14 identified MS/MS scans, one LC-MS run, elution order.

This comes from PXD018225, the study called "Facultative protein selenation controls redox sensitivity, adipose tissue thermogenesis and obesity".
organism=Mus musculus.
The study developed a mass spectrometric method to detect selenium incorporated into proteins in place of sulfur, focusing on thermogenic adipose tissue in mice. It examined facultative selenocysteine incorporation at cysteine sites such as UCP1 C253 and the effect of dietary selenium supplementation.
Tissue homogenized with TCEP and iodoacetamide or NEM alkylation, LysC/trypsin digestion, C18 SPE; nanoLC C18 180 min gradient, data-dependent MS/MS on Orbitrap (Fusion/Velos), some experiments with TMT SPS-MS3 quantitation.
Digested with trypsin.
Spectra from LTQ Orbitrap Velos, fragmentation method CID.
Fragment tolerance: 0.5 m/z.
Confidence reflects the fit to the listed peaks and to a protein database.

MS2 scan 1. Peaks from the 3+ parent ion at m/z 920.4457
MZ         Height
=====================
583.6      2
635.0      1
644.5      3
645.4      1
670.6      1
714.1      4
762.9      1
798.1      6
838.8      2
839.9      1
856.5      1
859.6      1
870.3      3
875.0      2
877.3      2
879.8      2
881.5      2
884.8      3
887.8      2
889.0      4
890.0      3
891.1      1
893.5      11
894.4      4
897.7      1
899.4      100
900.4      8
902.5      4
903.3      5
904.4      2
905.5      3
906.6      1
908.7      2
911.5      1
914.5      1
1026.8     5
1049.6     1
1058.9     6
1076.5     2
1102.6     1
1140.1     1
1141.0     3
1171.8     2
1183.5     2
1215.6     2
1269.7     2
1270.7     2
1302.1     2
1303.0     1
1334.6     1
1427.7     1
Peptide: (+229.16)-TSPEPQRENASPAPGTTAEEAM(+15.99)SR (high, 90%)
Mods: a TMT 6/10/11-plex tag on the N-terminus and oxidation on M22 | Error: +4.4 ppm | Share of listed intensity explained: 14%
Ions assigned:
ion	m/z
b4	644.5
b4 13C	645.4
b11^2	714.1
b13^2	798.1
b15^2	875.0
y8-NH3	893.5
y8-NH3 13C	894.4

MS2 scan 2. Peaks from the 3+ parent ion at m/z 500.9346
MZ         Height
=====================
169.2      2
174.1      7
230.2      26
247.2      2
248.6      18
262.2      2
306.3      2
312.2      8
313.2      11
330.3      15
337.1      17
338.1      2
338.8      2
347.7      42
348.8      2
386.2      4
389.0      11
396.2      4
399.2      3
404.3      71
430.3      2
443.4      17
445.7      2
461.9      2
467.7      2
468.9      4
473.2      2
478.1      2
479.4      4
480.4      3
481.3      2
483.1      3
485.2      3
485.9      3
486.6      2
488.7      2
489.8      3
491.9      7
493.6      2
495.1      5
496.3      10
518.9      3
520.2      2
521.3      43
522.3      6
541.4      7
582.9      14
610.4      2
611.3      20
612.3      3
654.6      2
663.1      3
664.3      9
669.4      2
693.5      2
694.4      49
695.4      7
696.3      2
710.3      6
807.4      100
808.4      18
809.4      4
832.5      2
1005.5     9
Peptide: (+42.01)-MYK(+229.16)PVDPHSR (very high, 99%)
Mods: acetylation on the N-terminus and a TMT 6/10/11-plex tag on K3 | Error: +4.1 ppm | Share of listed intensity explained: 66%
Ions assigned:
ion	m/z
b1	174.1
y4^2	248.6
y2	262.2
b2	337.1
b3^2	347.7
y8^3	389.0
y3	399.2
y7^2	404.3
y9^3	443.4
b5^2	445.7
y4	496.3
y8^2	582.9
y5	611.3
y5 13C	612.3
b3	694.4
b3 13C	695.4
y6	710.3
y7	807.4
y7 13C	808.4
b6	1005.5

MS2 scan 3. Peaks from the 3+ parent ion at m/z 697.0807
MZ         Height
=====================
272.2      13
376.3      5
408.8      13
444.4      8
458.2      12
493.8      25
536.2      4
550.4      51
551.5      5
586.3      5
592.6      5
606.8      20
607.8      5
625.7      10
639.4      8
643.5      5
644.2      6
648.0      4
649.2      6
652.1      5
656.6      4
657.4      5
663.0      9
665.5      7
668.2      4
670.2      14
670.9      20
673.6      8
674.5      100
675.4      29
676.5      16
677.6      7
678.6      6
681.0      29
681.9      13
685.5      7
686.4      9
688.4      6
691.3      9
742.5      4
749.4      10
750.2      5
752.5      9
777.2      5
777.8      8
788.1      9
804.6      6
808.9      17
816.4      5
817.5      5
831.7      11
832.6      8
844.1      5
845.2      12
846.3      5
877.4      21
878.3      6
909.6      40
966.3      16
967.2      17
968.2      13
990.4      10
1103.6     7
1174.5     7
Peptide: (+229.16)-K(+229.16)TQVALIQYANEPR (very high, 99%)
Mods: a TMT 6/10/11-plex tag on the N-terminus and a TMT 6/10/11-plex tag on K1 | Error: +5.0 ppm | Share of listed intensity explained: 38%
Ions assigned:
ion	m/z
y2	272.2
b3^2	408.8
b4^2	458.2
b5^2	493.8
b6^2	550.4
y5	586.3
b7^2	606.8
b8^2	670.9
b2	688.4
precursor-H2O^3	691.3
y6	749.4
b10^2	788.1
b3	816.4
b11^2	845.2
y7	877.4
y7 13C	878.3
b12^2	909.6
y8	990.4
y9	1103.6
y10	1174.5

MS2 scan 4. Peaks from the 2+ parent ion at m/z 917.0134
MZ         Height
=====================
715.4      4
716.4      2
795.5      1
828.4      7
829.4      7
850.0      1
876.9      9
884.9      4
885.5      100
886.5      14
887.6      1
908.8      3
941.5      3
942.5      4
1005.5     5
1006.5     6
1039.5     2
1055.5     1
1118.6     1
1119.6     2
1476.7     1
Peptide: (+229.16)-QNGWLPISAM(+15.99)NK(+229.16) (high, 90%)
Mods: a TMT 6/10/11-plex tag on the N-terminus, oxidation on M10 and a TMT 6/10/11-plex tag on K12 | Error: +5.6 ppm | Share of listed intensity explained: 11%
Ions assigned:
ion	m/z
b4	715.4
b4 13C	716.4
y5	795.5
b5	828.4
y7	1005.5

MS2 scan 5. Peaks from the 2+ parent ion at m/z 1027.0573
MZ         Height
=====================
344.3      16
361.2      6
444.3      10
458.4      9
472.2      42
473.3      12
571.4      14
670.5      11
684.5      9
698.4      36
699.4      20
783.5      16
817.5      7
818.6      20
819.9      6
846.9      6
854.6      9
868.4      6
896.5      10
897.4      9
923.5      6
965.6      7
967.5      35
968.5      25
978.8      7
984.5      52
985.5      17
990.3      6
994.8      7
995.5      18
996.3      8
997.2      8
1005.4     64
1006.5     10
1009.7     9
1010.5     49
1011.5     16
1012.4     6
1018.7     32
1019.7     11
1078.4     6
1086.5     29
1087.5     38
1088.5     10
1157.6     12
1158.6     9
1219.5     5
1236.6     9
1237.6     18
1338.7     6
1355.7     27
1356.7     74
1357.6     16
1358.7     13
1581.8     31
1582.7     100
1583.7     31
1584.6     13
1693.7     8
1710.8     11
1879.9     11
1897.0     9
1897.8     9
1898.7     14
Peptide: (+229.16)-NQPEPTAPATPMTSLLR (high, 90%)
Mods: a TMT 6/10/11-plex tag on the N-terminus | Error: +6.0 ppm | Share of listed intensity explained: 31%
Ions assigned:
ion	m/z
b1	344.3
a2	444.3
b2	472.2
b2 13C	473.3
y5-H2O	571.4
b4	698.4
b4 13C	699.4
y7	817.5
a6	868.4
b6	896.5
b7	967.5
b7 13C	968.5
y10	1086.5
y11	1157.6
y11 13C	1158.6
b10-NH3	1219.5
b10	1236.6
y13-NH3	1338.7
y13	1355.7
y15	1581.8

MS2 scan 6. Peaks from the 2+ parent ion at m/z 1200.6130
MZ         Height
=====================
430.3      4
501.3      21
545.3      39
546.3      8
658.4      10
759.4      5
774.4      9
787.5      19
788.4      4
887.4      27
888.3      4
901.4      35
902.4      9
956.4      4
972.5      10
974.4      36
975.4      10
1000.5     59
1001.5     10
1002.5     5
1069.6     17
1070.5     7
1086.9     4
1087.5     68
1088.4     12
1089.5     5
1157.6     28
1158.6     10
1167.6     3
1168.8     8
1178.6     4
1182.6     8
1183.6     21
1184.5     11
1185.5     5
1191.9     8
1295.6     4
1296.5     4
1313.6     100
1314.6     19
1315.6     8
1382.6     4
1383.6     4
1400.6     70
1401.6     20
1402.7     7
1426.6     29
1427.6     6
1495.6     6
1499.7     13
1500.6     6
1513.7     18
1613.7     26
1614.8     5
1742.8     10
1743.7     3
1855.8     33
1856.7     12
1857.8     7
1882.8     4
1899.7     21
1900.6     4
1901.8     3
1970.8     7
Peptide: (+229.16)-AEDLENVSPEISPSSDNIVR (very high, 99%)
Mods: a TMT 6/10/11-plex tag on the N-terminus | Error: +4.0 ppm | Share of listed intensity explained: 85%
Ions assigned:
ion	m/z
b2	430.3
y4	501.3
b3	545.3
b3 13C	546.3
b4	658.4
a5	759.4
b5	787.5
b5 13C	788.4
y8	887.4
y8 13C	888.3
b6	901.4
b6 13C	902.4
y9-H2O	956.4
a7	972.5
y9	974.4
y9 13C	975.4
b7	1000.5
b7 13C	1001.5
b8-H2O or y10-H2O	1069.6
y10 or b8	1087.5
b9-NH3	1167.6
b9	1184.5
b9 13C	1185.5
precursor-H2O^2	1191.9
y12	1313.6
y12 13C	1314.6
y13-H2O	1382.6
y13-NH3	1383.6
y13	1400.6
y13 13C	1401.6
b11	1426.6
b11 13C	1427.6
b12-H2O	1495.6
y14	1499.7
y14 13C	1500.6
b12	1513.7
y15	1613.7
y15 13C	1614.8
y16	1742.8
y16 13C	1743.7
y17	1855.8
y17 13C	1856.7
b16-NH3	1882.8
b16	1899.7
b16 13C	1900.6
y18	1970.8

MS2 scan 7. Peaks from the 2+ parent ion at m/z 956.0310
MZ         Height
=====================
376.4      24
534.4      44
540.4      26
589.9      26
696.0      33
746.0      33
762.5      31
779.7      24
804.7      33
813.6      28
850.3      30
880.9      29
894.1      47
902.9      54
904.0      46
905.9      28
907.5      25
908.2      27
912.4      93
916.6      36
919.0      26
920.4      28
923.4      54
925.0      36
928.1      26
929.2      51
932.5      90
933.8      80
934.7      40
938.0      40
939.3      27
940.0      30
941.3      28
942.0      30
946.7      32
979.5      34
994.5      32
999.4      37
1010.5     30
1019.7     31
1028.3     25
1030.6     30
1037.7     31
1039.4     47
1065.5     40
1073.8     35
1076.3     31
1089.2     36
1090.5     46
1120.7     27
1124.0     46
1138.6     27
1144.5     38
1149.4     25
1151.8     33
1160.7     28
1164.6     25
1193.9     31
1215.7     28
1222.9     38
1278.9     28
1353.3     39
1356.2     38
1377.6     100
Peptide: (+229.16)-QLSEYEGILDASK(+229.16) (very high, 99%)
Mods: a TMT 6/10/11-plex tag on the N-terminus and a TMT 6/10/11-plex tag on K13 | Error: +3.8 ppm | Share of listed intensity explained: 18%
Ions assigned:
ion	m/z
y1	376.4
y3	534.4
b3-H2O	540.4
y5	762.5
b5	850.3
y7	932.5
precursor-H2O^2	946.7
b6	979.5
b8	1149.4
b10	1377.6

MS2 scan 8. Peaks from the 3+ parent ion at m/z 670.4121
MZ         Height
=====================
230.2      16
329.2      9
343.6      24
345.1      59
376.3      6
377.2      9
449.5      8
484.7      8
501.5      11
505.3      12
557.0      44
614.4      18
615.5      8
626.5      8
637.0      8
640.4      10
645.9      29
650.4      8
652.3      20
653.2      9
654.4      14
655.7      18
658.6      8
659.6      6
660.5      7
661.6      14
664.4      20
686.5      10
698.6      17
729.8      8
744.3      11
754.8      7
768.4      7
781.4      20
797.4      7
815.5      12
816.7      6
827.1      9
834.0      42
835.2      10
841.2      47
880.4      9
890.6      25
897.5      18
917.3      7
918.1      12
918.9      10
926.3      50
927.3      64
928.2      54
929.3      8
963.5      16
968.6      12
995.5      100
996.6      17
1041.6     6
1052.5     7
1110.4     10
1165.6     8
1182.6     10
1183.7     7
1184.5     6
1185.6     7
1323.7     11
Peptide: (+229.16)-LGTIGPEALLEK(+229.16)PGR (very high, 99%)
Mods: a TMT 6/10/11-plex tag on the N-terminus and a TMT 6/10/11-plex tag on K12 | Error: +2.9 ppm | Share of listed intensity explained: 30%
Ions assigned:
ion	m/z
y3	329.2
b7^2	449.5
b8^2	484.7
b3	501.5
y8^2	557.0
b4	614.4
b4 13C	615.5
precursor-H2O^3	664.4
y4	686.5
y11^2	698.6
b6	768.4
y5-H2O	797.4
y5	815.5
y14^2	834.0
b12^2	841.2
b7	897.5
b14^2	918.1
b8	968.6
y7	1041.6
b11	1323.7

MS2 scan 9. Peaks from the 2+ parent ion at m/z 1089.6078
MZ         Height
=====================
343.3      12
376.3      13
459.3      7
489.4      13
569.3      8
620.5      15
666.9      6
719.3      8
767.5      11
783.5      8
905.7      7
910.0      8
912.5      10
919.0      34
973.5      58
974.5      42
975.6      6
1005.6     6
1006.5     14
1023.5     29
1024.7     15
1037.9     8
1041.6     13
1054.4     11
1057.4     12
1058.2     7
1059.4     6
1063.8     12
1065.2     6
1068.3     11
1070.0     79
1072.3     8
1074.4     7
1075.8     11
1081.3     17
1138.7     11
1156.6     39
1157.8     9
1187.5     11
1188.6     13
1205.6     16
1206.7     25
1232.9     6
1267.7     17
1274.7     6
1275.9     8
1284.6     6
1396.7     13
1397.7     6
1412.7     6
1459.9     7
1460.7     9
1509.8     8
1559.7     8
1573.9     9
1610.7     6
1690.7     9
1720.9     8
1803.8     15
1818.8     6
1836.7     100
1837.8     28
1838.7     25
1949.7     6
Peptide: (+229.16)-NDFIGQSTIPWNSLK(+229.16) (very high, 99%)
Mods: a TMT 6/10/11-plex tag on the N-terminus and a TMT 6/10/11-plex tag on K15 | Error: +5.7 ppm | Share of listed intensity explained: 22%
Ions assigned:
ion	m/z
y1	376.3
b2	459.3
y2	489.4
b4	719.3
y6	973.5
y6 13C	974.5
b8-H2O	1074.4
y8 or b9-H2O	1187.5
b9-NH3	1188.6
b9	1205.6
b10-H2O	1284.6
y11	1459.9
a11	1460.7

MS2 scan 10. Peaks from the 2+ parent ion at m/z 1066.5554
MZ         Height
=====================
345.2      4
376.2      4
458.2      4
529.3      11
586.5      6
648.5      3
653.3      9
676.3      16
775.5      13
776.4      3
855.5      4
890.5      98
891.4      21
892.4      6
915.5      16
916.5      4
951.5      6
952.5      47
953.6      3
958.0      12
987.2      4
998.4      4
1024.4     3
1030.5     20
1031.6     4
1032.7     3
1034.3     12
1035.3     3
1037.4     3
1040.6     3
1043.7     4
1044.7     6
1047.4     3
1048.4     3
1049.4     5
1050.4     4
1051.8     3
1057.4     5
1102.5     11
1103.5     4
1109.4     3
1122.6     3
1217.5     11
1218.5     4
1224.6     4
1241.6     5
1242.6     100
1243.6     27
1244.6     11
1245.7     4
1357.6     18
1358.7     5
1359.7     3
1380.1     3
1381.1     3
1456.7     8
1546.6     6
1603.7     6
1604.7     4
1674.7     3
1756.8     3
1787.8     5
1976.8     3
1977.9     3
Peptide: (+229.16)-DLAFVDPDDC(+125.05)TPLK(+229.16) (very high, 99%)
Mods: a TMT 6/10/11-plex tag on the N-terminus, N-ethylmaleimide on C10 and a TMT 6/10/11-plex tag on K14 | Error: +2.3 ppm | Share of listed intensity explained: 70%
Ions assigned:
ion	m/z
b1	345.2
y1	376.2
b2	458.2
b3	529.3
y3	586.5
a4	648.5
b4	676.3
b5	775.5
b5 13C	776.4
b6	890.5
b6 13C	891.4
y5	915.5
y5 13C	916.5
y6	1030.5
y6 13C	1031.6
precursor-H2O^2	1057.4
b8	1102.5
b8 13C	1103.5
b9	1217.5
b9 13C	1218.5
y8-H2O	1224.6
y8	1242.6
y8 13C	1243.6
y9	1357.6
y9 13C	1358.7
y10	1456.7
b11	1546.6
y11	1603.7
y11 13C	1604.7
y12	1674.7
b13	1756.8
y13	1787.8

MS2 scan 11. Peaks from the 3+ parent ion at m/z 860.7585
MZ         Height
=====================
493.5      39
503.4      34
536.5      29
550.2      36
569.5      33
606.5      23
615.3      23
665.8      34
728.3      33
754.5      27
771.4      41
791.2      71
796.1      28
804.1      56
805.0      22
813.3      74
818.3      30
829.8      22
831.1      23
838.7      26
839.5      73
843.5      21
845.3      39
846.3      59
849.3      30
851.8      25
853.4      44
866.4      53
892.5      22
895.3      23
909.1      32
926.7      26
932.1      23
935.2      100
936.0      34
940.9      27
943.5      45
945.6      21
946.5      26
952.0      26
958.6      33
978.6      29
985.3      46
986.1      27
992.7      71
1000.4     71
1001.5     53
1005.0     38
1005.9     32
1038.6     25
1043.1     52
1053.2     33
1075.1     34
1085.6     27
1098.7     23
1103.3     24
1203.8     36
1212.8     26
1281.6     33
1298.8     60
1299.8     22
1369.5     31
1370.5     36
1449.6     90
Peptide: (+229.16)-LASNIQELLC(+125.05)NASDVC(+125.05)HDR (high, 90%)
Mods: a TMT 6/10/11-plex tag on the N-terminus, N-ethylmaleimide on C10 and N-ethylmaleimide on C16 | Error: +8.7 ppm | Share of listed intensity explained: 15%
Ions assigned:
ion	m/z
b9^2	606.5
b4	615.3
b5	728.3
y5	754.5
b12-H2O^2	804.1
b12^2	813.3
y14^2	926.7
b8	1098.7
b18^2	1203.8
y10	1369.5

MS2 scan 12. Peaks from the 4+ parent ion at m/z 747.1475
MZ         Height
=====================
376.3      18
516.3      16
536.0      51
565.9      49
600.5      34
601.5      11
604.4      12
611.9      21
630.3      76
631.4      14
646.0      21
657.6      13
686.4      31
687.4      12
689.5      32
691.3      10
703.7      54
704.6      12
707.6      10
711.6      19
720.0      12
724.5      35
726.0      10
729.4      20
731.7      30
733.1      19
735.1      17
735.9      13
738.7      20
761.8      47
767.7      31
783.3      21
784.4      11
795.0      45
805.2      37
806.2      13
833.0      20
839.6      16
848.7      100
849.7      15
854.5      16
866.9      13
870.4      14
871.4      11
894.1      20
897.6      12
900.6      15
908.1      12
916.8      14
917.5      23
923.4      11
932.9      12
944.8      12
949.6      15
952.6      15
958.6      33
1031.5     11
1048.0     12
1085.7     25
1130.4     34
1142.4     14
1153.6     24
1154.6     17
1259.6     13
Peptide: (+229.16)-LTPLEAC(+125.05)AHSFFDELRDPNVK(+229.16) (very high, 99%)
Mods: a TMT 6/10/11-plex tag on the N-terminus, N-ethylmaleimide on C7 and a TMT 6/10/11-plex tag on K21 | Error: +4.6 ppm | Share of listed intensity explained: 46%
Ions assigned:
ion	m/z
y1	376.3
y7^2	536.0
y12^3	565.9
y8^2	600.5
y13^3	611.9
b9^2	646.0
y4	686.4
y4 13C	687.4
b10^2	689.5
y15^3	711.6
y10^2	731.7
b17^3	767.7
b5 or y5-H2O	783.3
y11^2	805.2
y12^2	848.7
b6	854.5
b13^2	894.1
y13^2	916.8
b14-H2O^2	949.6
y14^2	952.6
b14^2	958.6
b8	1153.6
b8 13C	1154.6

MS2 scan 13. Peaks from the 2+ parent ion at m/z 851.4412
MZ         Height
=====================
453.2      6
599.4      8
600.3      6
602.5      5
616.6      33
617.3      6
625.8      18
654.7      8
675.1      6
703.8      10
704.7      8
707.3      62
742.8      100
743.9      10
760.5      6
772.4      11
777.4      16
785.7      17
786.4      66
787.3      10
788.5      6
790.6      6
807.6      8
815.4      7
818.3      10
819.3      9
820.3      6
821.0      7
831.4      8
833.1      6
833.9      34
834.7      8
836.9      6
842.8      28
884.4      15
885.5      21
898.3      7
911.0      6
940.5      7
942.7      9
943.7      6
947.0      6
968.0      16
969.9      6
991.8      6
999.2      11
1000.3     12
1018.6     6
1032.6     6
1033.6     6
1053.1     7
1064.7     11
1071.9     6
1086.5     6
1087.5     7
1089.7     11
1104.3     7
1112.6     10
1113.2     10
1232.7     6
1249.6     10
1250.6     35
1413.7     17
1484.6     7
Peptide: (+229.16)-GLAQWVDSYYASL (high, 90%)
Mods: a TMT 6/10/11-plex tag on the N-terminus | Error: +3.9 ppm | Share of listed intensity explained: 10%
Ions assigned:
ion	m/z
b4	599.4
y5	616.6
y7	818.3
b6	884.4
b8	1086.5
b9-NH3	1232.7
b9	1249.6

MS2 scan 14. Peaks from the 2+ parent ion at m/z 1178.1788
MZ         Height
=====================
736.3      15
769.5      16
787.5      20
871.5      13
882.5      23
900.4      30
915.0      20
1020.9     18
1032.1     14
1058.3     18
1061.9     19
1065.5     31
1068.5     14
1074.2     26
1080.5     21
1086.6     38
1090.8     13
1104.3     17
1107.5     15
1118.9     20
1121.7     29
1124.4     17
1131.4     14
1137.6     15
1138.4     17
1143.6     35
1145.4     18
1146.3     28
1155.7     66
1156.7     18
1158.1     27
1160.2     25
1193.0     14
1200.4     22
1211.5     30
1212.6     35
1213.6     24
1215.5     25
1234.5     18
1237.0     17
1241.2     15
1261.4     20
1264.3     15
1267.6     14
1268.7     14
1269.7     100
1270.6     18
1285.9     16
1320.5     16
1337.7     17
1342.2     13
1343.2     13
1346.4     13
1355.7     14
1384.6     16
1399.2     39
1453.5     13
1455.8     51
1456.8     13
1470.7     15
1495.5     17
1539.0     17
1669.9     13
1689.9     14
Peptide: (+229.16)-DVLETLWGGPANLEAIAK(+229.16) (high, 90%)
Mods: a TMT 6/10/11-plex tag on the N-terminus and a TMT 6/10/11-plex tag on K18 | Error: +7.6 ppm | Share of listed intensity explained: 38%
Ions assigned:
ion	m/z
b5-H2O	769.5
b5	787.5
b6-H2O	882.5
b6	900.4
b7-H2O	1068.5
b7	1086.6
y9-H2O	1137.6
b8	1143.6
y9	1155.7
y9 13C	1156.7
y10	1212.6
y10 13C	1213.6
y11	1269.7
y11 13C	1270.6
y12	1455.8
y12 13C	1456.8
y14	1669.9